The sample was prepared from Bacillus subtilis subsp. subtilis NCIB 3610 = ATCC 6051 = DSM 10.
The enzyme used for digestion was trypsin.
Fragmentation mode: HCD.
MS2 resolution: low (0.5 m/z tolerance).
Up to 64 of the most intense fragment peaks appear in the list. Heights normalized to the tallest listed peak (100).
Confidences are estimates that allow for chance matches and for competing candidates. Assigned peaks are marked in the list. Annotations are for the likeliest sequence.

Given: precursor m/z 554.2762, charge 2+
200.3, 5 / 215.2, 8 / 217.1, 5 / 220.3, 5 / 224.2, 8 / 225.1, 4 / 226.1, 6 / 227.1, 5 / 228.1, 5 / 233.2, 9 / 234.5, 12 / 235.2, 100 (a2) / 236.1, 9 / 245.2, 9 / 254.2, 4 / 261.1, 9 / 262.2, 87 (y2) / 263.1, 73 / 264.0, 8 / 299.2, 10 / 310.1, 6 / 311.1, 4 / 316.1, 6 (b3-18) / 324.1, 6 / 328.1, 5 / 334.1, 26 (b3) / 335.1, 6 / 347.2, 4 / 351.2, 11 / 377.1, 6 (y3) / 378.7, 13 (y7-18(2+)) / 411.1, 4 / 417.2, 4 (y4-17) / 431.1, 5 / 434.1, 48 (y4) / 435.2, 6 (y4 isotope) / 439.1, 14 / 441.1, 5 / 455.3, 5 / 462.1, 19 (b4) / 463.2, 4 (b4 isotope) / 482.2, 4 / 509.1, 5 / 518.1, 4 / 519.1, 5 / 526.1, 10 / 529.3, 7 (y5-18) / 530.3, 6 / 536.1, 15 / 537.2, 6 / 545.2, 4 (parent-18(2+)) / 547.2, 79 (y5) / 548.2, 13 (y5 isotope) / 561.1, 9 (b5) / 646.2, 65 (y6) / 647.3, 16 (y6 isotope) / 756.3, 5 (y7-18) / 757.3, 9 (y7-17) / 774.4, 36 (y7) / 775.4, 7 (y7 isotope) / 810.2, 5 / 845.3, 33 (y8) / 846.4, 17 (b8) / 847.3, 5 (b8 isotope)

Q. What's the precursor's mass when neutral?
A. The expression (m/z − 1.00728) × 2 evaluates to 1106.538 Da.

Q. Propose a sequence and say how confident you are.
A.
1) DFAQVLGDSR | confident

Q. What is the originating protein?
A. Holliday junction branch migration complex subunit RuvB (ruvB, O32055), residues 230 to 239.